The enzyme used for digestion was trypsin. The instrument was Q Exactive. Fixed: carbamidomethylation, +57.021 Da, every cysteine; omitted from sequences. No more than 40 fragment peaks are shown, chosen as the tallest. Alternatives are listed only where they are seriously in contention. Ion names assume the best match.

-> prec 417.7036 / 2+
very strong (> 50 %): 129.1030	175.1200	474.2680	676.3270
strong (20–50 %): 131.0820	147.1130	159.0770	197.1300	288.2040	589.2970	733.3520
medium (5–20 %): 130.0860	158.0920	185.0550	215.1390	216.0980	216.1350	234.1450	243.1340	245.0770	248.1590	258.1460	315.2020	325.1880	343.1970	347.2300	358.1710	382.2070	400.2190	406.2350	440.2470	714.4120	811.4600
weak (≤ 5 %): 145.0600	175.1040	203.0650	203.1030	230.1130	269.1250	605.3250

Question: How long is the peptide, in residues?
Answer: The peptide is 8 residues long.

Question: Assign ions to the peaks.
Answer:
  131.0820 a(2)
  145.0600 internal GS
  158.0920 y(1)-NH3
  159.0770 b(2)
  175.1200 y(1)
  185.0550 internal SD-H2O
  203.0650 internal SD
  215.1390 internal EI-CO
  243.1340 internal EI
  288.2040 y(2)
  358.1710 y(7)-H2O^2
  400.2190 y(3)-NH3
  474.2680 y(4)
  589.2970 y(5)
  676.3270 y(6)
  733.3520 y(7)

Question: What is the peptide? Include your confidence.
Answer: TGSDGEIR (0.99)

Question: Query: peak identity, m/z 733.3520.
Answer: m/z 733.3520: y(7), the last 7 residues (GSDGEIR), charge 1+.